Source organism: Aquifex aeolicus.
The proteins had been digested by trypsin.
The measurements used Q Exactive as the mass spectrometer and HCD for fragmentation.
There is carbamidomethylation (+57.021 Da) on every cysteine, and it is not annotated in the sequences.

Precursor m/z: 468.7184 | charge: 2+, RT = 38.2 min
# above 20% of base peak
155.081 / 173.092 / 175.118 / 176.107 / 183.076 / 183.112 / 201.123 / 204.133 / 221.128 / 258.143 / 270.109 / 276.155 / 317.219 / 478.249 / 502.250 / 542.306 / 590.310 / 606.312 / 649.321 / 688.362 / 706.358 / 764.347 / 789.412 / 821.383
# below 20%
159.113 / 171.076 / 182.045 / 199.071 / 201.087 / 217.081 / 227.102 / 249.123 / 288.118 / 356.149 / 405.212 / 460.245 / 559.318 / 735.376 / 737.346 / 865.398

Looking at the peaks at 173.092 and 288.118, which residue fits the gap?
The spacing comes out at 115.026. That corresponds to aspartate (D), residue mass 115.027.

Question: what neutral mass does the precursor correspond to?
935.422 Da, i.e. (m/z − 1.00728) × 2.

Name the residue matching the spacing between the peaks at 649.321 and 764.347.
A gap of 115.026 fits aspartate (D), residue mass 115.027.

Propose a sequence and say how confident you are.
ATDFPEEK
Est. probability: 0.99

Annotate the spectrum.
155.081,b2-H2O
173.092,b2
258.143,y2-H2O
270.109,b3-H2O
276.155,y2
288.118,b3
502.250,y4
649.321,y5
764.347,y6
865.398,y7

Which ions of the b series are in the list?
b2 and b3.

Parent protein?
Cell division protein FtsZ (ftsZ, O66809), residues 309 to 316.